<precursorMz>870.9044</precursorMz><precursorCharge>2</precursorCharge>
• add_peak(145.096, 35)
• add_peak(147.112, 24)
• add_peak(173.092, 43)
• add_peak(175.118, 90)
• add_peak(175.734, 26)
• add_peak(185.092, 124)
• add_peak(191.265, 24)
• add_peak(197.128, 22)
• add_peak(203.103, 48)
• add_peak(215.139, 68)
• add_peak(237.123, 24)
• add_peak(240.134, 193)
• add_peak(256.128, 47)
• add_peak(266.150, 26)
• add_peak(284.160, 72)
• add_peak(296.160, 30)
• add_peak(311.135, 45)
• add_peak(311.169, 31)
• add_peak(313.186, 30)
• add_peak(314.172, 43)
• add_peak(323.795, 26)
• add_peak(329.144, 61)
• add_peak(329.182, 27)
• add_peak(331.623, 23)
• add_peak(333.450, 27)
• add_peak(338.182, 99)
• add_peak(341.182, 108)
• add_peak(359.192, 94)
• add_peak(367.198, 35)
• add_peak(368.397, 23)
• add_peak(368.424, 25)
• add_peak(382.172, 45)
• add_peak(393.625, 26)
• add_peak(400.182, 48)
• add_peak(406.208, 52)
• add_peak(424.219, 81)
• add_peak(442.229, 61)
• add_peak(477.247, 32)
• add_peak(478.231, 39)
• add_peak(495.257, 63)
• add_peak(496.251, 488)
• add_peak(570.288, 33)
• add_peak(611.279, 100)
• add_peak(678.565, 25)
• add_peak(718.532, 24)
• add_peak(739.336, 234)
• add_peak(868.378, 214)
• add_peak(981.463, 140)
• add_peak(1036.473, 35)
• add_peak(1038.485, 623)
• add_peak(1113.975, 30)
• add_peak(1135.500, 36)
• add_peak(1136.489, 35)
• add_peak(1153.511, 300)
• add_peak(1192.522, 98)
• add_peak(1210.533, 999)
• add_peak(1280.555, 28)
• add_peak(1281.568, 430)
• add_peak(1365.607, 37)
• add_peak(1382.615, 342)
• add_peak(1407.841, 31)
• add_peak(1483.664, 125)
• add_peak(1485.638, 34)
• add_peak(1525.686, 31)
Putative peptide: GSITTAGN(deam)GLEQDGTYR
Estimated probability: 99%
Elemental formula: C71H113N21O30 | Theoretical neutral mass: 1739.7962 Da | Precursor mass error: -1.1 ppm | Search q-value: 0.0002 | Protein match: Hypothetical lipoprotein (Fjoh_4268, A5FBZ6) | Species: Flavobacterium johnsoniae | Neutral mass: 1739.794 Da
Identified fragments: 175.118 (y1); 338.182 (y2); 496.251 (y4); 611.279 (y5); 739.336 (y6); 868.378 (y7); 981.463 (y8); 1038.485 (y9); 1153.511 (y10); 1210.533 (y11); 1281.568 (y12); 1382.615 (y13); 1483.664 (y14); 359.192 (b4); 1135.500 (y10-18); 1136.489 (y10-17); 1192.522 (y11-18); 240.134 (b3-18); 341.182 (b4-18); 442.229 (b5-18); 570.288 (b7-18); 145.096 (internal TA-28); 173.092 (internal TA); 185.092 (internal TT-18); 197.128 (internal IT-18); 203.103 (internal TT); 215.139 (internal IT)

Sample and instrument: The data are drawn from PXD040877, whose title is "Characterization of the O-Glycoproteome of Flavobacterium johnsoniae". Taxon: Flavobacterium johnsoniae UW101. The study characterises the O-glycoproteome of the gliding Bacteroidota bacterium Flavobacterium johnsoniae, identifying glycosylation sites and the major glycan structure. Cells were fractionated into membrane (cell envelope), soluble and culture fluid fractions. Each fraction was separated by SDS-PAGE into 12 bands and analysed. Sample details: strain: UW101; extract: SDS-PAGE gel bands, trypsin digest. Enzyme: trypsin. Measurements were performed with Orbitrap Fusion Lumos as the instrument.